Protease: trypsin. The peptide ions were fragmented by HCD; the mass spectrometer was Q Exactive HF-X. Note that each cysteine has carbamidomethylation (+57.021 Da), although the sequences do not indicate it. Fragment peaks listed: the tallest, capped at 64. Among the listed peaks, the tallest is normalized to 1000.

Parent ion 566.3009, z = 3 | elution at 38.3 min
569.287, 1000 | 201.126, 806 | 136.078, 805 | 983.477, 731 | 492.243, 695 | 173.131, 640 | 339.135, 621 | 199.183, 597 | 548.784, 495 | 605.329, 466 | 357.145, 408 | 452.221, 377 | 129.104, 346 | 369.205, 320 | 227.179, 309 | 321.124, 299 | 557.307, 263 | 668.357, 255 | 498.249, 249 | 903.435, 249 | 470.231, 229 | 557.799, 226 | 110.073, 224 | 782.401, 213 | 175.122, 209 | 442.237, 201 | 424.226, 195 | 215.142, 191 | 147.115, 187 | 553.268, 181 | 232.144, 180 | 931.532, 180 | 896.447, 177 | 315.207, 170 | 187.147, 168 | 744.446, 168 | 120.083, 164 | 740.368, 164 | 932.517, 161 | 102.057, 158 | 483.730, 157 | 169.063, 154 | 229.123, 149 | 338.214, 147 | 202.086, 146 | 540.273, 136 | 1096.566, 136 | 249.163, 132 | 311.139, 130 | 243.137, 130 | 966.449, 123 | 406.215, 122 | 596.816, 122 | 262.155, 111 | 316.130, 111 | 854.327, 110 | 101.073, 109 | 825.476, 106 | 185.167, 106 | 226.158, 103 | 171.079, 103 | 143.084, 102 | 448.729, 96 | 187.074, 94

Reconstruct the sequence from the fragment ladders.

The precursor sits at m/z 566.3009 with charge 3+, so the neutral mass is 1695.881 Da.

y series, C-terminal end first, starting from the mass of water plus a proton (19.018):
y1 175.122: +156.104 = R
y2 232.144: +57.022 = G
y3 369.205: +137.061 = H
y4 498.249: +129.044 = E
y5 569.287: +71.038 = A
y6 668.357: +99.070 = V
y7 782.401: +114.044 = N
y8 896.447: +114.046 = N
y9 983.477: +87.030 = S
y10 1096.566: +113.089 = L/I
The gap from the last y ion to the whole peptide (MH+) is 600.32, which corresponds to residues left unassigned

That gives [600.32 Da]LSNNVAEHGR; these steps do not settle the rest. Any L could be I.

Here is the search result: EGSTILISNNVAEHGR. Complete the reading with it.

EGSTIL accounts for the 600.32 gap (calc. 600.312).
The peptide's calculated mass is 1695.854 Da.

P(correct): 0.99
Fragment ions:
175.12: y1
232.14: y2
369.21: y3
498.25: y4
569.29: y5
668.36: y6
782.40: y7
896.45: y8
448.73: y8++
983.48: y9
492.24: y9++
1096.57: y10
548.78: y10++
605.33: y11++
187.07: b2
966.45: y9-NH3
483.73: y9-NH3++
540.27: y10-NH3++
596.82: y11-NH3++
169.06: b2-H2O
357.15: b4-H2O
470.23: b5-H2O
102.06: a1
173.13: int(IS-CO)
187.15: int(TI-CO)
199.18: int(IL-CO)
201.13: int(IS)
202.09: int(SN)
215.14: int(TI)
227.18: int(IL)
316.13: int(SNN)
110.07: imm(H)